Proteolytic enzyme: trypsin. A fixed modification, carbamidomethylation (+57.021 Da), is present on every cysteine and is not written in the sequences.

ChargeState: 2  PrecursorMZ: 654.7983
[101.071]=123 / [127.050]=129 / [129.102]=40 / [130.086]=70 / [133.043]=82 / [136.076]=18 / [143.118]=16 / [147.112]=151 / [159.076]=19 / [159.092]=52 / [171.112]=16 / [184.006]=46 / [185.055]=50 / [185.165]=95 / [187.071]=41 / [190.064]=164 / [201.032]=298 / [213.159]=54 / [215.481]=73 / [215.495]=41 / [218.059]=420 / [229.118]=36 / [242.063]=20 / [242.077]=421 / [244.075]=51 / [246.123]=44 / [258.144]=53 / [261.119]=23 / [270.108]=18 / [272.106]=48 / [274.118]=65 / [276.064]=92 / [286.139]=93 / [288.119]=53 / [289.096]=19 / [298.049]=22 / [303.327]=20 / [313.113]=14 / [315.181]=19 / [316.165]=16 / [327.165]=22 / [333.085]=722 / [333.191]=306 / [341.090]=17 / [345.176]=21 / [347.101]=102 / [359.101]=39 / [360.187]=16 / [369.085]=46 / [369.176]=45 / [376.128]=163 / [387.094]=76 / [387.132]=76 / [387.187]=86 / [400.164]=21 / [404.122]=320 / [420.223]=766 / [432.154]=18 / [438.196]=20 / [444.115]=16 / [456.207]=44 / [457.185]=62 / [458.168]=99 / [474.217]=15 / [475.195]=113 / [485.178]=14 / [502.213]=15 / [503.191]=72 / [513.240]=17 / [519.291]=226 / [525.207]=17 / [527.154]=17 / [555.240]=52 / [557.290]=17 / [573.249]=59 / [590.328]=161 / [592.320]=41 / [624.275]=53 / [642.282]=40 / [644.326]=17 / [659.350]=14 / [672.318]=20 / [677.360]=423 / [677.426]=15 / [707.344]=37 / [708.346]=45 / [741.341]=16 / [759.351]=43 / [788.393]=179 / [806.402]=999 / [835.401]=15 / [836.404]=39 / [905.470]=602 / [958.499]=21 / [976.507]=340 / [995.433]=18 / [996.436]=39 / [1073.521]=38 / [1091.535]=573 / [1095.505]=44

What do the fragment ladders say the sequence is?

For precursor m/z 654.7983 and charge 2+: neutral mass 1307.582 Da.

The y series is read from the C-terminus and starts from water plus a proton (19.018):
y1 147.112: +128.094 = K
y2 333.191: +186.079 = W
y3 420.223: +87.032 = S
y4 519.291: +99.068 = V
y5 590.328: +71.037 = A
y6 677.360: +87.032 = S
y7 806.402: +129.042 = E
y8 905.470: +99.068 = V
y9 976.507: +71.037 = A
y10 1091.535: +115.028 = D
What is left from the last y ion to MH+: 217.05 = a mass that would fit C(+57.02) + G

From the N-terminus, the b series, with one proton (1.007) as its origin:
b2 218.059: +217.052 = a mass that would fit C(+57.02) + G
b3 333.085: +115.026 = D
b4 404.122: +71.037 = A
b5 503.191: +99.069 = V

These singly charged ions give only part of the sequence: [gap 217.052]DAVESAVSWK.

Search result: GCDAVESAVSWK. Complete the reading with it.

GC(cam) weighs 217.052, for the gap of 217.052.
Calculated mass 1307.582 Da; observed 1307.582 Da.

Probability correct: 99%
Fragment matches: y1 = 147.112; y2 = 333.191; y3 = 420.223; y4 = 519.291; y5 = 590.328; y6 = 677.360; y7 = 806.402; y8 = 905.470; y9 = 976.507; y10 = 1091.535; b2 = 218.059; b3 = 333.085; b4 = 404.122; b5 = 503.191; y1-H2O = 129.102; y1-NH3 = 130.086; y2-H2O = 315.181; y2-NH3 = 316.165; y6-H2O = 659.350; y7-H2O = 788.393; y9-H2O = 958.499; y10-H2O = 1073.521; b5-H2O = 485.178; a2 = 190.064; a4 = 376.128; a5 = 475.195; int. AV-CO = 143.118; int. SA = 159.076; int. AV = 171.112; int. DA = 187.071; int. VE = 229.118; int. SW-CO = 246.123; int. SAV = 258.144; int. ESA-H2O = 270.108; int. SW = 274.118; int. CD = 276.064; int. DAV = 286.139; int. ESA = 288.119; int. SAVS = 345.176; int. CDA = 347.101; int. AVES = 387.187; imm C(cam) = 133.043; imm W = 159.092